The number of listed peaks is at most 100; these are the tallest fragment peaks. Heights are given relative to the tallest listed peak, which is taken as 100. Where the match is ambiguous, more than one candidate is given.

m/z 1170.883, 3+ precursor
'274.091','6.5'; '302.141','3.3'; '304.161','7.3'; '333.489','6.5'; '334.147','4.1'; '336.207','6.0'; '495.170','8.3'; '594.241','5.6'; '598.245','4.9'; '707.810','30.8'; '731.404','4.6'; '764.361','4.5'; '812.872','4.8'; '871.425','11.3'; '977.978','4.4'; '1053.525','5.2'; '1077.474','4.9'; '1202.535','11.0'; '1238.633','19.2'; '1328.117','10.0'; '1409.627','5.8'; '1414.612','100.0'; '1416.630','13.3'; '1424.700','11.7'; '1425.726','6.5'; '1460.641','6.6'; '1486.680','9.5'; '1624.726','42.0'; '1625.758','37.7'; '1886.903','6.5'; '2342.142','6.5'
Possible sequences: {"ITGEPKPEVTWWFEGEPLPDSEDYQYIER": "90%"}
Modified residues: none
Elemental formula: C162H228N36O52
Backbone bonds with an ion: 8 of 28
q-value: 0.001
Protein match: Nexilin isoform X1 (nexn, A0AC58G827)
Neutral mass: 3509.627 Da
Order taken from the database: I1-W11, F13-E16, P19-D20, S21-D23, Y24-I27, E28-R29
Interpreted peaks: y2 = 304.161, internal-SEDY = 495.170, y11 2+ = 707.810, y12 2+ = 764.361, y13 2+ = 812.872, y6 = 871.425, y9 = 1202.535, b11 = 1238.633, y11 = 1414.612, b12 = 1424.700, y13 = 1624.726, b16 = 1886.903

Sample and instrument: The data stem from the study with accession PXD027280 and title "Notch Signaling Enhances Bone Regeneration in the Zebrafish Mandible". The specimen is from Danio rerio. Conditions of this sample: material: regenerating mandible tissue. The proteins underwent trypsin digestion. Note that the instrument was Q Exactive HF. Charge deconvolution was applied to those fragments whose charge was readable.